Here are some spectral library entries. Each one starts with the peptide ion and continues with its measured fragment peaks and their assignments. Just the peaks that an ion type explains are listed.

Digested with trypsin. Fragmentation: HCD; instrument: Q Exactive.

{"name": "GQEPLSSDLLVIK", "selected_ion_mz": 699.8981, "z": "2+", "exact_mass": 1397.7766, "moz": [101.071,102.056,129.103,130.086,147.113,158.092,169.061,173.129,183.149,186.088,201.124,211.144,260.197,298.104,315.130,359.267,542.835,671.387,787.497,874.527,987.614,1084.661,1213.710], "intensity": [8,8,25,11,26,8,36,10,20,100,10,15,20,19,29,7,42,17,14,36,12,75,11], "assignment": ["immonium Q","immonium E","y1-H2O","y1-NH3","y1","a2","b2-NH3","internal LS-CO","internal PL-CO","b2","internal LS","internal PL","y2","b3-NH3","b3","y3","y10++","y12++","y7","y8","y9","y10","y11"]}
Probability: 99%

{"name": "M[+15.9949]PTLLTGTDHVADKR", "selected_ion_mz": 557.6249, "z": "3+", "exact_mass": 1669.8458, "moz": [175.119,181.097,245.096,303.214,363.207,489.279,499.754,508.612,536.292,550.280,551.621,588.349,606.822,663.366,704.881,713.889], "intensity": [49,38,21,100,14,15,19,12,47,39,18,12,35,15,13,16], "assignment": ["y1","b2-CH4SO","b2","y2","y6++","y4","y9++","y14+++","precursor-CH4SO+++","y10++","precursor-H2O+++","y5","y11++","y12++","y13-H2O++","y13++"]}
Probability: 99%

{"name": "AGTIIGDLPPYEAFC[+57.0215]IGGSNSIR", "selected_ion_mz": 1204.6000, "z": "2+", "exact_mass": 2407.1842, "moz": [175.119,187.144,212.103,215.139,230.114,254.150,272.160,286.140,315.203,325.187,343.198,385.245,399.225,428.288,438.272,456.283,487.218,495.294,558.253,600.340,610.320,628.330,633.336,673.327,690.353,713.420,723.404,741.415,803.439,834.396,963.469,1110.537,1181.575,1310.612,1570.735,1649.787,1650.775,1667.789,1780.870,1895.897,1952.928,2066.017], "intensity": [4,2,3,3,4,2,6,3,4,11,12,3,3,5,6,6,3,2,2,2,21,15,2,5,13,4,21,10,4,47,7,5,9,3,12,2,3,100,8,3,13,3], "assignment": ["y1","internal TI-CO","b3-H2O","internal TI","b3","internal GTI-H2O","internal GTI","internal IGD","a4","b4-H2O","b4","internal GTII","internal IIGD","a5","b5-H2O","b5","internal PPYE","b6-H2O","internal PPYEA","a7","b7-H2O","b7","y6","y7-NH3","y7","a8","b8-H2O","b8","y8","y15++","y9","y10","y11","y12","y14","y15-H2O","y15-NH3","y15","y16","y17","y18","y19"]}
Probability: 99%

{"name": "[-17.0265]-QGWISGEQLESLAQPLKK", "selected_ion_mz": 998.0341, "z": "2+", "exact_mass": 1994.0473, "moz": [147.113,201.123,275.208,339.239,355.140,402.161,440.229,468.225,485.345,537.241,555.256,594.269,596.377,613.404,684.445,720.908,741.318,764.424,820.965,869.376,884.559,982.463,989.023,989.522,1013.600,1111.503,1126.684,1254.744,1440.812,1527.839], "intensity": [17,11,16,15,28,12,49,44,100,13,34,11,13,11,26,18,19,43,17,11,37,26,16,26,38,11,33,24,31,43], "assignment": ["y1","internal IS","y2","internal PLK","b3","internal SGEQ","a4","b4","y4","b5-H2O","b5","b6-H2O","y5-NH3","y5","y6","y13++","b7","y14++","y15++","b8","y8","b9","precursor-H2O++","precursor-NH3++","y9","b10","y10","y11","y13","y14"]}
Probability: 99%